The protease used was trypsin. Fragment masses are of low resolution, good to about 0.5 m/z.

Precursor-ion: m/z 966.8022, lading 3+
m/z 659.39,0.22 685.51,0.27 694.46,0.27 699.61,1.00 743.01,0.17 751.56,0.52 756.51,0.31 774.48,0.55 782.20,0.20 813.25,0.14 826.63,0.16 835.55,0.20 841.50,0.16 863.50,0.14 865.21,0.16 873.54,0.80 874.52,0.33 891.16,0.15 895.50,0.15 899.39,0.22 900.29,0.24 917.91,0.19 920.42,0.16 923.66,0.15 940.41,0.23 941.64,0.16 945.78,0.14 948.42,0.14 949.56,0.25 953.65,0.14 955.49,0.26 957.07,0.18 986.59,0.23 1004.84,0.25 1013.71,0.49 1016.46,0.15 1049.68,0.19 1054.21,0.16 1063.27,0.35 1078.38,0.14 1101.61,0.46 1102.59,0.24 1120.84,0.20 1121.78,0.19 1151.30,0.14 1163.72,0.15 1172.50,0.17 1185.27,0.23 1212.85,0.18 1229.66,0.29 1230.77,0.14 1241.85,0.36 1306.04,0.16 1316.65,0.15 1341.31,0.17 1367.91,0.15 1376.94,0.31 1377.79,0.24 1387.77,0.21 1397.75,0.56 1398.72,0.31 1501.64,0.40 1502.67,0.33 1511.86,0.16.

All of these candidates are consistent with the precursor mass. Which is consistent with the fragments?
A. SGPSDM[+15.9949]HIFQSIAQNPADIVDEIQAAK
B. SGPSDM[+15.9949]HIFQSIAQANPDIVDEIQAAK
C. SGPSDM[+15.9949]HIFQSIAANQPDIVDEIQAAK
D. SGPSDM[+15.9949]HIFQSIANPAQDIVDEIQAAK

Chosen: D (SGPSDM[+15.9949]HIFQSIANPAQDIVDEIQAAK). Ion types: b and y; matched: 24 for A, 22 for B, 22 for C and 28 for D.

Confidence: very high, 99%
Peak assignments: y6 = 659.39, y7 = 774.48, y8 = 873.54, y9 = 986.59, y10 = 1101.61, y11 = 1229.66, y13 = 1397.75, y13^2+ = 699.61, y14 = 1511.86, y14^2+ = 756.51, b8 = 841.50, b12 = 1316.65, b13 = 1387.77, b13^2+ = 694.46, b14 = 1501.64, b14^2+ = 751.56, b16^2+ = 835.55, b17^2+ = 899.39, b18^2+ = 957.07, b19^2+ = 1013.71, b20^2+ = 1063.27, b21^2+ = 1120.84, b22^2+ = 1185.27, b23^2+ = 1241.85, b25^2+ = 1341.31, b26^2+ = 1376.94, b13-18^2+ = 685.51, b20-18^2+ = 1054.21, y8 isotope = 874.52, y10 isotope = 1102.59, y11 isotope = 1230.77, y13 isotope = 1398.72, b14 isotope = 1502.67